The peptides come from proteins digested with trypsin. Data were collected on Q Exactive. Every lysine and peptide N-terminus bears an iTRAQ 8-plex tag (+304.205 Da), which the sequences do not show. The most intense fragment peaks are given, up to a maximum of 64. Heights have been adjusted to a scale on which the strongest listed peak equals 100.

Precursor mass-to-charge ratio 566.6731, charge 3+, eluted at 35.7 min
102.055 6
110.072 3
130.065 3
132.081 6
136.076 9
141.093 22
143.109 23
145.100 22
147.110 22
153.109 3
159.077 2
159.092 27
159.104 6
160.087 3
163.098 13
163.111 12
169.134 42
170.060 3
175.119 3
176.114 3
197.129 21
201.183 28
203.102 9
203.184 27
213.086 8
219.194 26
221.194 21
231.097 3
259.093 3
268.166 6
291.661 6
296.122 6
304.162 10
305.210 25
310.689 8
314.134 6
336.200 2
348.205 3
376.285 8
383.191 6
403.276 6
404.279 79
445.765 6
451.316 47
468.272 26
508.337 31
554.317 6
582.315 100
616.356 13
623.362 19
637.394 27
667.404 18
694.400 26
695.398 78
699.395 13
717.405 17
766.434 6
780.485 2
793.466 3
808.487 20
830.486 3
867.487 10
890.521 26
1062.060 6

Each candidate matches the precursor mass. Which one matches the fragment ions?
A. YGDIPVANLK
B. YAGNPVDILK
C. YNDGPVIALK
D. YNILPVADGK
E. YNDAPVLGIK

Answer D: YNILPVADGK. Series b and y, matched ions: 2 for A, 2 for B, 3 for C, 11 for D and 3 for E.

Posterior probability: 99%
Fragment ions:
b2 582.315
b3 695.398
y1 451.316
y2 508.337
y4 694.400
b1 468.272
y6 890.521
intact tag 305.210
b4 808.487
y3 623.362
a3 667.404
Y immonium 136.076
y6++ 445.765
a2 554.317
internal-PVA 268.166
internal-PVAD 383.191
y5 793.466
a4 780.485
Probable second peptide in the scan: VPDTITEWK (3+, m/z 566.33): b3 616.356, y2 637.394, b4 717.405, y3 766.434, b5 830.486, y4 867.487